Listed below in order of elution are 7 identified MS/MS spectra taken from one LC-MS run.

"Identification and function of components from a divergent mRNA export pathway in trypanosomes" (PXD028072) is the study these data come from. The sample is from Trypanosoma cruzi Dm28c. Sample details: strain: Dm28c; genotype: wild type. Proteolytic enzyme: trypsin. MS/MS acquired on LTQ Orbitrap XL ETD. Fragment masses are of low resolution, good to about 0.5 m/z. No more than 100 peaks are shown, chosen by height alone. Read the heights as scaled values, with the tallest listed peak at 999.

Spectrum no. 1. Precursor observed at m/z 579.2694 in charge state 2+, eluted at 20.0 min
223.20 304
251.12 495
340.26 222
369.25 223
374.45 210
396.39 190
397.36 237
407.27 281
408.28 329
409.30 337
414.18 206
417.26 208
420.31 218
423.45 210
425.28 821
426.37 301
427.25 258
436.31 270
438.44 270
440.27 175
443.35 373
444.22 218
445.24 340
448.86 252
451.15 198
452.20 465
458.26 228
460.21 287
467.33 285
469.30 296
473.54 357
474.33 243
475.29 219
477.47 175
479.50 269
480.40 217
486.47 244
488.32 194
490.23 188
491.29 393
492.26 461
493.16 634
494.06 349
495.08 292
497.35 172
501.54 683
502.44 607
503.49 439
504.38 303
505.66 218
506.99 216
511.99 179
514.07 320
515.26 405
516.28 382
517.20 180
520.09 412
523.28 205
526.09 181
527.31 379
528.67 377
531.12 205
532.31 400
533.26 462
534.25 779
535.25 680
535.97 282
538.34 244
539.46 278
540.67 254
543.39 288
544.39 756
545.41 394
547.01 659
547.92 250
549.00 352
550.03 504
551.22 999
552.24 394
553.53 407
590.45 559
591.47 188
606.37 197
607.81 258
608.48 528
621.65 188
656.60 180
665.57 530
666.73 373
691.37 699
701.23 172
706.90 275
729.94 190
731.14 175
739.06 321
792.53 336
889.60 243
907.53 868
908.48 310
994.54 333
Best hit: YSDTTVQTDK, probable
Mass error: -0.5 ppm | Bond coverage: 6 of 9 | From protein: Glucose-regulated protein 78 (TCDM_08367, V5BCB8) | Measured neutral mass: 1156.524 Da | Stretches of unproven order: Q7-K10
Labelled peaks:
a2 223.20
b2 251.12
b4 467.33
y4 491.29
y5 590.45
y5+i 591.47
y6 691.37
y7 792.53
y8 907.53
y8+i 908.48
y9 994.54

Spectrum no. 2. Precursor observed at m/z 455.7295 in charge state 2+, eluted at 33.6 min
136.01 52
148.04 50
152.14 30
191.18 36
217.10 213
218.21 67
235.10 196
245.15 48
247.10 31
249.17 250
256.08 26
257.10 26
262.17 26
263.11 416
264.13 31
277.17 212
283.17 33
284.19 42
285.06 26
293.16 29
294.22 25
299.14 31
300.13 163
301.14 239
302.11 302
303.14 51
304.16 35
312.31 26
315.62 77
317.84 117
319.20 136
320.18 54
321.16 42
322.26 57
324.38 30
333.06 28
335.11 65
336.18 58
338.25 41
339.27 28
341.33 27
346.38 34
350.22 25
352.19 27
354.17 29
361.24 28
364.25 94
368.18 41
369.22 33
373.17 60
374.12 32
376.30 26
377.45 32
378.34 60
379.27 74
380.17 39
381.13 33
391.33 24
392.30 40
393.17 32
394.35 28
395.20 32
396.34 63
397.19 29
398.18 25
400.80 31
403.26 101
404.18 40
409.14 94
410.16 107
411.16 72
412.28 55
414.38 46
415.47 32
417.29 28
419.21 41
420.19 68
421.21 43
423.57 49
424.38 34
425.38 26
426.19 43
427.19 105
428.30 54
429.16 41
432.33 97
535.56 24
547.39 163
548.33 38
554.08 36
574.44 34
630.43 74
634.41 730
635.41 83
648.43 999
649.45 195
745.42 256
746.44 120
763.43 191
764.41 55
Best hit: FDTDLTAK, confident
Mass error: +0.1 ppm | Bond coverage: 6 of 7 | From protein: pyruvate, phosphate dikinase (TCDM_00696, V5BBD4) | Measured neutral mass: 909.444 Da | Stretches of unproven order: A7-K8
Labelled peaks:
y2 218.21
a2 235.10
b2-H2O 245.15
b2 263.11
y3-H2O 301.14
y3 319.20
b3 364.25
y4 432.33
y5 547.39
y5+i 548.33
y6-H2O 630.43
y6 648.43
y6+i 649.45
y7-H2O 745.42
y7 763.43

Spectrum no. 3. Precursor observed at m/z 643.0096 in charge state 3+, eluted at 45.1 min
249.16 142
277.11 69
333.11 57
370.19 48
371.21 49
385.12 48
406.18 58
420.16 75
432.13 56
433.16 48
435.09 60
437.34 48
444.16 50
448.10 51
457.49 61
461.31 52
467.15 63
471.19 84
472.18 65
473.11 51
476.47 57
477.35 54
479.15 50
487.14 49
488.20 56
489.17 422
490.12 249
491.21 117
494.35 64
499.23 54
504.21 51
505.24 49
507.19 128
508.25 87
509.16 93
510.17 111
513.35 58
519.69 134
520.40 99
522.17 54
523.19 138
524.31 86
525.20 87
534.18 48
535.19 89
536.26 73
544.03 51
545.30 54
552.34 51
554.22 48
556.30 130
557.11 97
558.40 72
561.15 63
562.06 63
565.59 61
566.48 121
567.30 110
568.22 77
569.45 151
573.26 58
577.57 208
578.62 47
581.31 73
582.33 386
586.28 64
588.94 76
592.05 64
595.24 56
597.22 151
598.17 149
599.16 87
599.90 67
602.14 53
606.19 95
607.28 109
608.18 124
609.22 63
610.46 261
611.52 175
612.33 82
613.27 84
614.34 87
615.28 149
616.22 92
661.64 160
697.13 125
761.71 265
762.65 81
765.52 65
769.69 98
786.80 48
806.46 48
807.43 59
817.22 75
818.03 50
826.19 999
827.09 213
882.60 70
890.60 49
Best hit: YLEEAALVSGEHPVVVSK, confident
Mass error: -1.5 ppm | Bond coverage: 8 of 17 | From protein: Putative glutamine hydrolysing (Not ammonia-dependent) carbomoyl phosphate synthase,putative (TCDM_06188, V5BH92) | Measured neutral mass: 1926.007 Da | Stretches of unproven order: Y1-L2, A6-L7, G10-E11, H12-K18
Labelled peaks:
a2 249.16
b2 277.11
b3 406.18
b9^2 489.17
y10^2 519.69
b4 535.19
y11^2 569.45
b5 606.19
y6-H2O 610.46
y13^2 661.64
y14^2 697.13
y15^2 761.71
y7 765.52
y16^2 826.19

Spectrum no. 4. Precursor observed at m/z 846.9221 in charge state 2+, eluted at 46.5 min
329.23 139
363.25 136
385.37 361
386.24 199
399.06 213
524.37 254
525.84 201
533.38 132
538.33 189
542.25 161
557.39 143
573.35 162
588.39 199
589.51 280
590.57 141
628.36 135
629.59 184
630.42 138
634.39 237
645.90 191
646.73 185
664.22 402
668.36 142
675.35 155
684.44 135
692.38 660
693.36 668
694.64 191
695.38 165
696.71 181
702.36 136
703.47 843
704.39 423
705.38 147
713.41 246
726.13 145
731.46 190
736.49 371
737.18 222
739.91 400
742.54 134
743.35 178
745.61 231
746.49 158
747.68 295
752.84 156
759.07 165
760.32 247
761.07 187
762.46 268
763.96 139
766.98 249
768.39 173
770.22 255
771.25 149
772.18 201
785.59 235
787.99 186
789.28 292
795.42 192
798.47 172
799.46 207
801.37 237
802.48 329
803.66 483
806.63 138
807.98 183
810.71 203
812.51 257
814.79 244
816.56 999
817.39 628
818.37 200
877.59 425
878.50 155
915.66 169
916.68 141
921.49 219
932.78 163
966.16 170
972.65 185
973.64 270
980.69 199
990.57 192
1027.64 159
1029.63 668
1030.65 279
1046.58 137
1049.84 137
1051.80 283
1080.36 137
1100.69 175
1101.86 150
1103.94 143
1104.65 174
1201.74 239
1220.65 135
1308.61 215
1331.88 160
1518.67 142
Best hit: NTFETANVINGM[Oxidation]PLR, confident
Mass error: -0.3 ppm | Bond coverage: 9 of 14 | Measured neutral mass: 1691.830 Da | Stretches of unproven order: N1-F3, G11-M12, P13-R15
Labelled peaks:
b3 363.25
y3 385.37
y5 589.51
y5+i 590.57
b6 664.22
y6 703.47
y6+i 704.39
y7 816.56
y7+i 817.39
b8 877.59
b8+i 878.50
y8 915.66
b9-H2O 972.65
b9 990.57
y9 1029.63
y9+i 1030.65
y10 1100.69
y10+i 1101.86
b10 1104.65
y11 1201.74
b12 1308.61

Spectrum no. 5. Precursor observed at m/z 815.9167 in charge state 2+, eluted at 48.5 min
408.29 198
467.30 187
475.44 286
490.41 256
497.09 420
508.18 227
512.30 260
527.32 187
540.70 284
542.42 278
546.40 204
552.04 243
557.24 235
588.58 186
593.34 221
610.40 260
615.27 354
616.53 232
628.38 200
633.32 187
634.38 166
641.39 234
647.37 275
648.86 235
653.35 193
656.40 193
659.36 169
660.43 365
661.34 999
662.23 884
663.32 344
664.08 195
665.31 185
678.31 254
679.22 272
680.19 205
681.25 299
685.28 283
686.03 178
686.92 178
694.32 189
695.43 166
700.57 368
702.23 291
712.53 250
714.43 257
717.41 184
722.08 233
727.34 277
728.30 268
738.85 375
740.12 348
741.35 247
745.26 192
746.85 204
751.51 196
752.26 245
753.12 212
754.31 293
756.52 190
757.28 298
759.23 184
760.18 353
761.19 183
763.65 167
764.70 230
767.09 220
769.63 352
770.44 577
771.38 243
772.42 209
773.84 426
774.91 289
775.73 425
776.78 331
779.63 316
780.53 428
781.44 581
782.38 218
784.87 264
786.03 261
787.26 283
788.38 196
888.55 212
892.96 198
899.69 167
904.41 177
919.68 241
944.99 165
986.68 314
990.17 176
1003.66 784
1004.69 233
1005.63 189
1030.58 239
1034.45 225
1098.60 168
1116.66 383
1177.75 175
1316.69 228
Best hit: ATAAAEIDDLNAQLSK, confident
Mass error: -1.3 ppm | Bond coverage: 9 of 15 | From protein: Basal body component (TCDM_09536, V5B9Q6) | Measured neutral mass: 1629.819 Da | Stretches of unproven order: T2-A4, A5-E6, Q13-K16
Labelled peaks:
y4 475.44
y5 546.40
b7-H2O 610.40
b7 628.38
y6 660.43
y7-NH3 756.52
y7 773.84
y15^2 780.53
y8 888.55
y9 1003.66
y9+i 1004.69
y10 1116.66
y12 1316.69

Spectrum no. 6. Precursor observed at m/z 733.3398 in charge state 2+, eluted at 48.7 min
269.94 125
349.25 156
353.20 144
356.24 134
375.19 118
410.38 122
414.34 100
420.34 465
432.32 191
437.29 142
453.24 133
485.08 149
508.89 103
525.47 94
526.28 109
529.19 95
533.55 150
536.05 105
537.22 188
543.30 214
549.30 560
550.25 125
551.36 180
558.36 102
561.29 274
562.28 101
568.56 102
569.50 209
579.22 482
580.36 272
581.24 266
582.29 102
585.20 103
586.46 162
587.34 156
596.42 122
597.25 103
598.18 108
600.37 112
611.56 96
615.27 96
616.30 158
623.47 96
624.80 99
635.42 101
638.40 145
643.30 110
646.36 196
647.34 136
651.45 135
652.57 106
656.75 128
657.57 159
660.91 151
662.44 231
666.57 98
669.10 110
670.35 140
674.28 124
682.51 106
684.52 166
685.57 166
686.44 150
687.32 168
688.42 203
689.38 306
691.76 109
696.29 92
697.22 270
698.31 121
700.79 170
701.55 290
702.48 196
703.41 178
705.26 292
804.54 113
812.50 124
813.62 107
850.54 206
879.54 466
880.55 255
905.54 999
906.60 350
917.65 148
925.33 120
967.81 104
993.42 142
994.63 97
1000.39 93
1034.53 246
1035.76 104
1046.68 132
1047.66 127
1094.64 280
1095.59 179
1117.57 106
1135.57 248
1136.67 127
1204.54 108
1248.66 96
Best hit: GC[Carbamidomethyl]LTEWGLEASSR, confident
Mass error: -1.1 ppm | Bond coverage: 9 of 12 | From protein: Acyl-CoA dehydrogenase (TCDM_06407, V5DCV2) | Measured neutral mass: 1464.665 Da | Stretches of unproven order: G1-C2, W6-G7, S12-R13
Labelled peaks:
y3 349.25
b4-H2O 414.34
y4 420.34
b4 432.32
b5-H2O 543.30
y5 549.30
y5+i 550.25
b5 561.29
b5+i 562.28
y6 662.44
y8 905.54
y8+i 906.60
y9 1034.53
b10 1117.57
y10 1135.57
y10+i 1136.67
b11 1204.54
y11 1248.66

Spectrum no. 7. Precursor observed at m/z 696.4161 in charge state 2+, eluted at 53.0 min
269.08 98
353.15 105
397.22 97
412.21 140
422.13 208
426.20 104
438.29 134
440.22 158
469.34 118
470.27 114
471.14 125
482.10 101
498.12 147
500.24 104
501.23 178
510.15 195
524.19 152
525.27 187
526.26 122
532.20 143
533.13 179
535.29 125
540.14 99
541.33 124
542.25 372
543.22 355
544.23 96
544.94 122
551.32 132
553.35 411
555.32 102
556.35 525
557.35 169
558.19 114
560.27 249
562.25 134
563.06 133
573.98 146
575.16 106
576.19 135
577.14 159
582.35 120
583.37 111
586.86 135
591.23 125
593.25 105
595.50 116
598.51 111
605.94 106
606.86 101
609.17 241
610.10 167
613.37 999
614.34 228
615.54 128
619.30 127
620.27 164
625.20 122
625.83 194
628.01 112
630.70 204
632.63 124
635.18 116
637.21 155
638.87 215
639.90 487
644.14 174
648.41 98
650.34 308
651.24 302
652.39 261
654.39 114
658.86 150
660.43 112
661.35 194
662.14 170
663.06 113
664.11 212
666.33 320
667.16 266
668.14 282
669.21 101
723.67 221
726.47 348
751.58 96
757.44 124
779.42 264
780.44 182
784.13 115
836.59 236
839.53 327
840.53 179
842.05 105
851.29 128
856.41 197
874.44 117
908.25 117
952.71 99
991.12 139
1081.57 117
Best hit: IPTGALLLGPPGTGK, confident
Mass error: -0.5 ppm | Bond coverage: 6 of 14 | From protein: ATP-dependent zinc metallopeptidase (TCDM_10143, V5B3P7) | Measured neutral mass: 1390.818 Da | Stretches of unproven order: P2-A5, P10-K15
Labelled peaks:
b5 440.22
b6-H2O 535.29
b6 553.35
y6 556.35
y6+i 557.35
y7 613.37
y7+i 614.34
y14^2 639.90
b7-H2O 648.41
b7 666.33
y8 726.47
b9 836.59
y9 839.53
y9+i 840.53
y10 952.71